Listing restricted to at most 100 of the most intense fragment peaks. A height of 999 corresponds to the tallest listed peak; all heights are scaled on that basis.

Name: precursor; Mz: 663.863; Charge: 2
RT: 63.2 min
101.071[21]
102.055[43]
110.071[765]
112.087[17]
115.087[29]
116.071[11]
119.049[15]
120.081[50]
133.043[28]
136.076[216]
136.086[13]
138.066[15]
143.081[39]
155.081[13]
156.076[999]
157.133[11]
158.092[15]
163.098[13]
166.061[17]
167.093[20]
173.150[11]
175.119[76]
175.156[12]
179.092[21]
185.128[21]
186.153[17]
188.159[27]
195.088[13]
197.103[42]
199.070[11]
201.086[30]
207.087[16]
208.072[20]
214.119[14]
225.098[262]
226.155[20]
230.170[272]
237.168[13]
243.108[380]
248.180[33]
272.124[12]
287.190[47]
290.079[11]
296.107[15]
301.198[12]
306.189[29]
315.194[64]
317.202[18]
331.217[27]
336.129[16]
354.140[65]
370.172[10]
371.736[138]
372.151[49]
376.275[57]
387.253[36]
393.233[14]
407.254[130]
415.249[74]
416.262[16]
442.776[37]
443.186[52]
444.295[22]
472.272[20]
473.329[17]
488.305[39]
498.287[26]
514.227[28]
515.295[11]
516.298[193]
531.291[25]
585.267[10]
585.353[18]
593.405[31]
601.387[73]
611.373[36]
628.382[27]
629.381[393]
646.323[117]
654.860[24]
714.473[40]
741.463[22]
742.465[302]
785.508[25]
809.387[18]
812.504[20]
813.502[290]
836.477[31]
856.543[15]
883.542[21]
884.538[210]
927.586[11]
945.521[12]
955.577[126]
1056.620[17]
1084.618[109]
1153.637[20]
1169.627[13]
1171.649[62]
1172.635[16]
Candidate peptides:
* (+229.16)-GQTLLAAAESH, 99%
Formula: C54[13C]4H96N15[15N]O19 | Bond coverage: 10 of 10 | Organism: Bos taurus | Residues whose order the peaks leave open: none
Annotated peaks: 156.076 y(1) | 243.108 y(2) | 372.151 y(3) | 443.186 y(4) | 514.227 y(5) | 585.267 y(6) | 287.190 b(1) | 415.249 b(2) | 516.298 b(3) | 629.381 b(4) | 742.465 b(5) | 813.502 b(6) | 884.538 b(7) | 955.577 b(8) | 1084.618 b(9) | 1171.649 b(10) | 138.066 y(1)-H2O | 225.098 y(2)-H2O | 354.140 y(3)-H2O | 498.287 b(3)-H2O | 611.373 b(4)-H2O | 1153.637 b(10)-H2O | 387.253 a(2) | 488.305 a(3) | 601.387 a(4) | 714.473 a(5) | 785.508 a(6) | 856.543 a(7) | 927.586 a(8) | 1056.620 a(9) | 654.860 precursor-H2O^2+ | 115.087 AA-CO internal | 143.081 AA internal | 157.133 LA-CO internal | 185.128 LA internal | 201.086 AE internal | 214.119 AAA internal | 272.124 AAE internal | 101.071 Imm-Q | 102.055 Imm-E | 110.071 Imm-H | 230.170 intact tag

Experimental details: The sample was prepared from Bos taurus. The sample: strain: Holstein; material: blood plasma. Proteolysis: trypsin. Acquisition was done on Q Exactive Plus.